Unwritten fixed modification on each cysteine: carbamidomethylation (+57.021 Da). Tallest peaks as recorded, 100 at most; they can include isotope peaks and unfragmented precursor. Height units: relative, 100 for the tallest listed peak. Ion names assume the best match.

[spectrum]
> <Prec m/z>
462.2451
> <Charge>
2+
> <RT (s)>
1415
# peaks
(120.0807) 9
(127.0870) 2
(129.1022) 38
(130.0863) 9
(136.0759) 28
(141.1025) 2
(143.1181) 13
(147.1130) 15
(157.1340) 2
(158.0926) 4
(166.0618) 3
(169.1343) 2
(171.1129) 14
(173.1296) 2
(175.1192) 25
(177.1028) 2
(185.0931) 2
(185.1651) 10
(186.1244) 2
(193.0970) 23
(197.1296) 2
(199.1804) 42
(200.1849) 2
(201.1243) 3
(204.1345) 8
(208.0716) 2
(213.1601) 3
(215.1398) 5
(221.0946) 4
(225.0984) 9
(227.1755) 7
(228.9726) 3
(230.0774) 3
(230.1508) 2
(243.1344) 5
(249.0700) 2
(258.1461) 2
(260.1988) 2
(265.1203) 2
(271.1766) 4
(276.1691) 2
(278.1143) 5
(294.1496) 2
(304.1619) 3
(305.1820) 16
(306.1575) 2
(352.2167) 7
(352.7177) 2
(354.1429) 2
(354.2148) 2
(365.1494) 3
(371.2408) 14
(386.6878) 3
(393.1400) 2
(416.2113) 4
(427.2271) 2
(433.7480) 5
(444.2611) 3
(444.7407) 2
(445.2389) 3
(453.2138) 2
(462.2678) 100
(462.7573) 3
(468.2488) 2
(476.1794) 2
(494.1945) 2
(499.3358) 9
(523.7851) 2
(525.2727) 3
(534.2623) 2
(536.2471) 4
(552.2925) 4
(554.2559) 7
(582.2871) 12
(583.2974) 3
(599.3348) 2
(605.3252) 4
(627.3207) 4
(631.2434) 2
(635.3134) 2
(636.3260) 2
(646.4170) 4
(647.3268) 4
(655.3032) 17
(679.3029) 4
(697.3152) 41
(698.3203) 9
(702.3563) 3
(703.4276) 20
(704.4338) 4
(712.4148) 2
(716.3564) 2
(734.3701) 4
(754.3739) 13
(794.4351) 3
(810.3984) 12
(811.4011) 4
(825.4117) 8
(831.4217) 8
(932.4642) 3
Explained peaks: 147.1130 is y(1) +K | 204.1345 is y(2) +G | 305.1820 is y(3) +T | 468.2488 is y(4) +Y | 525.2727 is y(5) +G | 582.2871 is y(6) +G | 697.3152 is y(7) +D | 810.3984 is y(8) +I | 227.1755 is b(2) +II | 129.1022 is y(1)-18 | 130.0863 is y(1)-17 | 186.1244 is y(2)-18 | 679.3029 is y(7)-18 | 199.1804 is a(2) | 230.0774 is int(DGG) | 278.1143 is int(GGY) | 393.1400 is int(DGGY) | 136.0759 is immonium Y | 200.1849 is a(2) isotope | 698.3203 is y(7) isotope | 811.4011 is y(8) isotope
Sequence: IIDGGYTGK
How sure: 99%
Modified residues: none
Chemical formula: C41H66N10O14
Calculated monoisotopic mass: 922.4760 Da
Precursor mass error: -0.4 ppm
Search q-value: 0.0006
Measured neutral mass: 922.476 Da
Order not fixed by the main ion series: none
Likely co-fragmented peptide: VAVTTYDR (2+, m/z 462.74): 171.1129 is b(2) | 175.1192 is y(1) | 554.2559 is y(4) | 655.3032 is y(5) | 754.3739 is y(6) | 825.4117 is y(7)

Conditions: Experimental condition: organism: Metallosphaera javensis; material: whole cells; treatment: none (host monoculture). Cleaved with trypsin. Instrument: Orbitrap Exploris 480, HCD.